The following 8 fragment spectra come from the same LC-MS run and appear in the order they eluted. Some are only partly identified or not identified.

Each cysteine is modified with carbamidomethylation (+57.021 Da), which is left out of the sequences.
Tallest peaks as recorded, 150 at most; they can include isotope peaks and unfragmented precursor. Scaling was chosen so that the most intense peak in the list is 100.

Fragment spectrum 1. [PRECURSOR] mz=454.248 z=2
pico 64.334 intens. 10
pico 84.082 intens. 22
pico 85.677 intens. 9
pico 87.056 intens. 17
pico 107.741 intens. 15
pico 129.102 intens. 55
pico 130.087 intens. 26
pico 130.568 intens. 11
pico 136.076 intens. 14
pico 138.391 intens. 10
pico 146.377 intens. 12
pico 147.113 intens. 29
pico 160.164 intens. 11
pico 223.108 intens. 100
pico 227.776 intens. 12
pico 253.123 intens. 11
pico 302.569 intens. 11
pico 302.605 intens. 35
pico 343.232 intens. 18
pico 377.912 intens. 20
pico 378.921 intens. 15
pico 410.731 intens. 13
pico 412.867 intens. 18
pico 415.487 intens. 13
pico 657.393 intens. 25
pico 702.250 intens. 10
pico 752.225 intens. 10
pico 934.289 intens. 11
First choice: SYDKAPVK
Est. probability: 0.85
Lower-ranked matches: none close
Matched intensity: 54%
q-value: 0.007
Protein's organism: Aspergillus brasiliensis
Peak labels: 84.08 immonium K-NH3, 129.10 y1-H2O, 130.09 y1-NH3, 136.08 immonium Y, 147.11 y1, 223.11 a2, 343.23 y3, 410.73 y7^2, 657.39 y6

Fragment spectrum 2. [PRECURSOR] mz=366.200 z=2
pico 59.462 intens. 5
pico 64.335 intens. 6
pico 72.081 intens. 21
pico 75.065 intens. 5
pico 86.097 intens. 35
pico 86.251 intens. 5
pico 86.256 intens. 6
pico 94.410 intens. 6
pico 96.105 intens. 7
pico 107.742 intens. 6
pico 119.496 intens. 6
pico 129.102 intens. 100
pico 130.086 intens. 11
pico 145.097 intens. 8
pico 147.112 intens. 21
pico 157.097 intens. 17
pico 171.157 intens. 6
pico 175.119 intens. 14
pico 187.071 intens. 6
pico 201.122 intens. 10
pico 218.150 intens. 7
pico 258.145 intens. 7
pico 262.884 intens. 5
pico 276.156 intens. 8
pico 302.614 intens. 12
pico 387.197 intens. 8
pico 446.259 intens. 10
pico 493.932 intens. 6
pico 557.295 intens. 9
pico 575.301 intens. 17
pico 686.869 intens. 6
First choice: GVEGIEK
Est. probability: 0.75
Lower-ranked matches: none close
Peak labels: 72.08 immonium V, 86.10 immonium L/I, 129.10 a2, 130.09 y1-NH3, 147.11 y1, 157.10 b2, 187.07 EG internal, 258.15 a3, 276.16 y2, 446.26 y4, 557.30 y5-H2O, 575.30 y5

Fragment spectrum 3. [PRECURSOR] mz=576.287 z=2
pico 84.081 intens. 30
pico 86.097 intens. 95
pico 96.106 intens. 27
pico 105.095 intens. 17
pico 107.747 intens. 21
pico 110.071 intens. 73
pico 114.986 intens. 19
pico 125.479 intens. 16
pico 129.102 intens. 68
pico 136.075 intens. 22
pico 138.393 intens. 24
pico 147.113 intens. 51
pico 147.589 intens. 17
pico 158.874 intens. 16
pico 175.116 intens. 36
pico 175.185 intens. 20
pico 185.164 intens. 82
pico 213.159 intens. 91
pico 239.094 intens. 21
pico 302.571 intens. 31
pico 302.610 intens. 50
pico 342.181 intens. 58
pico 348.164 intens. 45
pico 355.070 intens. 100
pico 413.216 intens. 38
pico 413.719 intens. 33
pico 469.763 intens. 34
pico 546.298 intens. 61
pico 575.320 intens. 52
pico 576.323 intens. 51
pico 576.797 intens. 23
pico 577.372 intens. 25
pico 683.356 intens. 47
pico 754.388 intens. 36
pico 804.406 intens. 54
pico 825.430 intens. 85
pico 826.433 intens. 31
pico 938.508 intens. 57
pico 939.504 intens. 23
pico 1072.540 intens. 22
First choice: unknown

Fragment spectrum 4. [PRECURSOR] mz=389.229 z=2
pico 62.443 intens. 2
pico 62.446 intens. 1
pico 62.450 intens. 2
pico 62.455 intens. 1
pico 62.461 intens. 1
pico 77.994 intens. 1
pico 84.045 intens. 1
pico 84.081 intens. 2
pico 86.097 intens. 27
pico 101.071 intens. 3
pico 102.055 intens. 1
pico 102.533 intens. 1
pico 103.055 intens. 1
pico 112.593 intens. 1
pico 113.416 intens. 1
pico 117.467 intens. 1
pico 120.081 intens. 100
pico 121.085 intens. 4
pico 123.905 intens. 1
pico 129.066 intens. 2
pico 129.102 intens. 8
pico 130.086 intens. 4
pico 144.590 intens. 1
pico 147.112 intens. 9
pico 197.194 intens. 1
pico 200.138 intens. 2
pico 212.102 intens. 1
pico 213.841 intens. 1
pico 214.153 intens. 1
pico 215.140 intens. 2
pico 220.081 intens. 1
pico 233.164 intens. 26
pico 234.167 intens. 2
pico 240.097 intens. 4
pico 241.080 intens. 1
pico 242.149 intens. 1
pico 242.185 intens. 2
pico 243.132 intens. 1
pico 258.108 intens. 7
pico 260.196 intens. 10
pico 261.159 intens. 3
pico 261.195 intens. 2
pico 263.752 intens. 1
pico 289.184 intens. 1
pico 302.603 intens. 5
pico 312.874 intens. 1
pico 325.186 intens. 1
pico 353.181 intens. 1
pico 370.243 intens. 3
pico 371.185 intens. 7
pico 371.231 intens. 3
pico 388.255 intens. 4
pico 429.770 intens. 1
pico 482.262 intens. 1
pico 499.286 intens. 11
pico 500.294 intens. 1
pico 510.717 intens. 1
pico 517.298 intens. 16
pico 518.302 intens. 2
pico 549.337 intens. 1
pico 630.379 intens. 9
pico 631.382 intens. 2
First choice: FIGAIEK
Est. probability: 0.30
Lower-ranked matches: FIDAAIK, probability 0.30
Peak labels under the best match: 84.05 immonium E-H2O, 84.08 immonium K-NH3, 86.10 immonium L/I, 101.07 GA-CO internal, 102.06 immonium E, 120.08 immonium F, 121.09 immonium F 13C, 129.07 GA internal, 129.10 y1-H2O, 130.09 y1-NH3, 147.11 y1, 215.14 IE-CO internal, 233.16 a2, 234.17 a2 13C, 242.15 IGA internal, 243.13 IE internal, 261.16 b2, 371.23 y3-H2O, 499.29 y5-H2O, 500.29 y5-H2O 13C, 517.30 y5, 518.30 y5 13C, 630.38 y6, 631.38 y6 13C

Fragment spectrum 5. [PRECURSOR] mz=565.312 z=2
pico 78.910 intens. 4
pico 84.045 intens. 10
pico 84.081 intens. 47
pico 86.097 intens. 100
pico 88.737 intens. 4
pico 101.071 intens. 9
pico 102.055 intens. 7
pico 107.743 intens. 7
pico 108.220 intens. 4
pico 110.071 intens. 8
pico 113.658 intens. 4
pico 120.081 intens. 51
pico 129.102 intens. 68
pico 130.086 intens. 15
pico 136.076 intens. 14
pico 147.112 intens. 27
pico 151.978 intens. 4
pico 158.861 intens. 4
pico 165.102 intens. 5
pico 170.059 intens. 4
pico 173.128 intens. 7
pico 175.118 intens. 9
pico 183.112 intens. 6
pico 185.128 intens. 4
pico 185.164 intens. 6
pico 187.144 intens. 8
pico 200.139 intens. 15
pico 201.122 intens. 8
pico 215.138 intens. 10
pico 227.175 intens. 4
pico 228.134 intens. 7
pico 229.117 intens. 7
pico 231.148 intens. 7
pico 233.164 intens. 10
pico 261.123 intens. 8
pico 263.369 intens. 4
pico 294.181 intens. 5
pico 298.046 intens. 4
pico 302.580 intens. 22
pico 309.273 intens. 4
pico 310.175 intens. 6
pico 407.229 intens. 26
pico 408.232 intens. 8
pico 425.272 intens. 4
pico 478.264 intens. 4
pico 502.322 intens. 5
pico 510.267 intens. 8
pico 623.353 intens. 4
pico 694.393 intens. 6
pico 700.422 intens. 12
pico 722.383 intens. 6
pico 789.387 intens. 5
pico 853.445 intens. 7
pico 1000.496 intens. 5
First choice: none found

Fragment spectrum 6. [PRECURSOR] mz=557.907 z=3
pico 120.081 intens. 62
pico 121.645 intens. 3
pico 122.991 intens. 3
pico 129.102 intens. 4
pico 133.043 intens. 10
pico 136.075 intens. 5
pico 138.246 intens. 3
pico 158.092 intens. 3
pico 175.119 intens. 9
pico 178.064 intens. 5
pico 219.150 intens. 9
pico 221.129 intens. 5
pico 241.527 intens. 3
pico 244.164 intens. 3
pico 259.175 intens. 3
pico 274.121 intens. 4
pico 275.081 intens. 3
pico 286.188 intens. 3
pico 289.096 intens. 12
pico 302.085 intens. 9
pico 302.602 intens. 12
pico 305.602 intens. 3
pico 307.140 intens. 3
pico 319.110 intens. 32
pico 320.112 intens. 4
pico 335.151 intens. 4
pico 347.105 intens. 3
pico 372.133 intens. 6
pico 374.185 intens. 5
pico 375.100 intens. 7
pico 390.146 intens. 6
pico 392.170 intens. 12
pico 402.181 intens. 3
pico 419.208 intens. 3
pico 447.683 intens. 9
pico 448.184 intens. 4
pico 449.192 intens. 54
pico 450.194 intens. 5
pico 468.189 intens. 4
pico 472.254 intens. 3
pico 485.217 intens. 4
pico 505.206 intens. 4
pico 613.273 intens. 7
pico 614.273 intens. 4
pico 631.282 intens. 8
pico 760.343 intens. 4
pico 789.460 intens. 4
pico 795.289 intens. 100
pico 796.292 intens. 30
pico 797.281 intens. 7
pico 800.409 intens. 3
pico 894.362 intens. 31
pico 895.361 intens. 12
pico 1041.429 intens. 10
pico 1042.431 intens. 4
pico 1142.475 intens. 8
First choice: unassigned

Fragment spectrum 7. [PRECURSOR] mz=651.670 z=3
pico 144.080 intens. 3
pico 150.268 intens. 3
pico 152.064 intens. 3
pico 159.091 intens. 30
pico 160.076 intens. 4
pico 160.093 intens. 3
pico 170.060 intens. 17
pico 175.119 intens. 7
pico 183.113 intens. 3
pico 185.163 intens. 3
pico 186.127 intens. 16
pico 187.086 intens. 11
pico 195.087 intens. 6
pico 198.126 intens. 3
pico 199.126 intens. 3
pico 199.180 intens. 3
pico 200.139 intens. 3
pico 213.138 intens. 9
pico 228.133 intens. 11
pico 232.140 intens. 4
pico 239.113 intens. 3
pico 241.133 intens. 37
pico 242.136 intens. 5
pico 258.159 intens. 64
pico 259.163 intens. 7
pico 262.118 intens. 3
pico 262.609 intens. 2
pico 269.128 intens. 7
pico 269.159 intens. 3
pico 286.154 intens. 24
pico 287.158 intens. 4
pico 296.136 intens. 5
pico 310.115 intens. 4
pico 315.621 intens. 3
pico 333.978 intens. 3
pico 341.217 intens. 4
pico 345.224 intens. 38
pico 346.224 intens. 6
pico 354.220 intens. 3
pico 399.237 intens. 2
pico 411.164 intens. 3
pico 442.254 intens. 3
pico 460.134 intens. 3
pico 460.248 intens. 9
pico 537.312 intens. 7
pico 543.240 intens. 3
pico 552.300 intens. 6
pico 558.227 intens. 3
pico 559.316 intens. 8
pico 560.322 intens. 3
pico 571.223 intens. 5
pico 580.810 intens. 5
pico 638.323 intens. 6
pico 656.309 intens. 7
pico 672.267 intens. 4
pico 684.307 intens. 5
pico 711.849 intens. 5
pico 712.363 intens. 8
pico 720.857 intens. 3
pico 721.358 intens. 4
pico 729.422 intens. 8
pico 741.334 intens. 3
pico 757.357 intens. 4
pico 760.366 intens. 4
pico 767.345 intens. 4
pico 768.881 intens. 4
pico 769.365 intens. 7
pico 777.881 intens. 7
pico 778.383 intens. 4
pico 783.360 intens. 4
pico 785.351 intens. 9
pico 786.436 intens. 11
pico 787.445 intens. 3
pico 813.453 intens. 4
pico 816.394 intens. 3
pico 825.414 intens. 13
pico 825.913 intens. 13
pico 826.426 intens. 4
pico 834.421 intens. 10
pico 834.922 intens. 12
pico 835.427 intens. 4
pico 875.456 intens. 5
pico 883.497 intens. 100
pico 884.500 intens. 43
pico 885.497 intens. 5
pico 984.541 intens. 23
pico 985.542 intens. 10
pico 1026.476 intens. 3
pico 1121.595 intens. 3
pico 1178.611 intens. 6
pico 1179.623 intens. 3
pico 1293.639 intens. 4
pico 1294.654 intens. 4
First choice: none found

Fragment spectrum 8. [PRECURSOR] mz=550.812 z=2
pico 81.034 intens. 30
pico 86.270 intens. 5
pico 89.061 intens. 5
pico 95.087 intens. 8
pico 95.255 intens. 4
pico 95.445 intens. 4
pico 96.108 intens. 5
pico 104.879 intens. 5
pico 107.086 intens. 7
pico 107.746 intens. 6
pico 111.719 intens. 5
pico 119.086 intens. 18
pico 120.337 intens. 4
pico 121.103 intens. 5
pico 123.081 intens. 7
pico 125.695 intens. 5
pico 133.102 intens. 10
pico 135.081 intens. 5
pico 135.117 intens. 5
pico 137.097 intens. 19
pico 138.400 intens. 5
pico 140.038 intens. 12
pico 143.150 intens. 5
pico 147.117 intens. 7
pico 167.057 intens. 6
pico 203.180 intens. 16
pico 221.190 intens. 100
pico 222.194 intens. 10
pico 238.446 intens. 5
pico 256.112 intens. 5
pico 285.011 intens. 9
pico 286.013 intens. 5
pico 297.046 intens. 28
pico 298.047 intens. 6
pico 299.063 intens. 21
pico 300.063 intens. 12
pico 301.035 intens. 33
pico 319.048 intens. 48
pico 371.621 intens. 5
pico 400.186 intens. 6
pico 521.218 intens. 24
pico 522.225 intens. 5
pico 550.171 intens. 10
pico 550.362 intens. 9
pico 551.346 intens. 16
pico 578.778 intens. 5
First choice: AQEAERLRK
Est. probability: 0.40
Lower-ranked matches: none close
Peak labels: 400.19 b4

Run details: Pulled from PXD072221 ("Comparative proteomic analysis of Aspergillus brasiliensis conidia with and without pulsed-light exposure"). Biological source: Aspergillus brasiliensis CBS 101740. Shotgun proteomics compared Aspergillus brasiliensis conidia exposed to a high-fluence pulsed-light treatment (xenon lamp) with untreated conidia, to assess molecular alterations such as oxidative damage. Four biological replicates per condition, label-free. Sample conditions: strain: CBS 101740; material: conidia; treatment: untreated control; dose: 0 J/cm2. The digestion used trypsin. The experiment used Q Exactive HF as its mass spectrometer.